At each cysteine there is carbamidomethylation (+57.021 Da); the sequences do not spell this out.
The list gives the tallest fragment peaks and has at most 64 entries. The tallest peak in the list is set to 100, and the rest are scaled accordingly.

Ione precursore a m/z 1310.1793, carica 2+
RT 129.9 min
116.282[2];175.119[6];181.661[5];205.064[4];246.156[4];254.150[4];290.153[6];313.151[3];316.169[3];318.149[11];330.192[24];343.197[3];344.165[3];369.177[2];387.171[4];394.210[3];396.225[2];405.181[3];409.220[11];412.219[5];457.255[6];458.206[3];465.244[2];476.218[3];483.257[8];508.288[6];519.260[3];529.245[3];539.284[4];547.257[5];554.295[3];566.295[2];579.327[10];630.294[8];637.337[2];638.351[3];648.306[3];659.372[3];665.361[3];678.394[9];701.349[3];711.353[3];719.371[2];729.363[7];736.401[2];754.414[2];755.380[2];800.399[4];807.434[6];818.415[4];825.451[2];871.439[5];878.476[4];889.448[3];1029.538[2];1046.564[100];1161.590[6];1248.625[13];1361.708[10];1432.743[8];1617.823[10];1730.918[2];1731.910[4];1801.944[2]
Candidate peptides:
  M[+15.9949]GISAATVAALGQALSDPAAEVAVYAR (99%)
Modified residues: oxidation on M1
Calculated monoisotopic mass: 2618.3374 Da
Bond coverage: 22 of 26
Protein's organism: Mycobacterium tuberculosis
Neutral mass: 2618.344 Da
Order not shown by the fragments: M1-G2, V8-A9, G12-Q13, P18-A19
Fragment annotation: [(175.119, "y1 +R"), (246.156, "y2 +A"), (409.220, "y3 +Y"), (508.288, "y4 +V"), (579.327, "y5 +A"), (678.394, "y6 +V"), (807.434, "y7 +E"), (878.476, "y8 +A"), (1046.564, "y10 +PA"), (1161.590, "y11 +D"), (1248.625, "y12 +S"), (1361.708, "y13 +L"), (1432.743, "y14 +A"), (1617.823, "y16 +GQ"), (1730.918, "y17 +L"), (1801.944, "y18 +A"), (205.064, "b2 +M[+15.9949]G"), (318.149, "b3 +I"), (405.181, "b4 +S"), (476.218, "b5 +A"), (547.257, "b6 +A"), (648.306, "b7 +T"), (818.415, "b9 +VA"), (889.448, "b10 +A"), (1029.538, "y10-NH3"), (254.150, "b3-CH4SO"), (387.171, "b4-H2O"), (412.219, "b5-CH4SO"), (458.206, "b5-H2O"), (483.257, "b6-CH4SO"), (529.245, "b6-H2O"), (630.294, "b7-H2O"), (729.363, "b8-H2O"), (754.414, "b9-CH4SO"), (800.399, "b9-H2O"), (825.451, "b10-CH4SO"), (871.439, "b10-H2O"), (290.153, "a3"), (519.260, "a6"), (343.197, "int ISAA"), (369.177, "int PAAE"), (539.284, "int PAAEVA"), (1731.910, "y17 M+1")]

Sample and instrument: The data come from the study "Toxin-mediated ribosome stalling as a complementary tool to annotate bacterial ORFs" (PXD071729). Species: Mycobacterium tuberculosis H37Rv. The peptides come from proteins digested with trypsin. Spectra from Orbitrap Eclipse.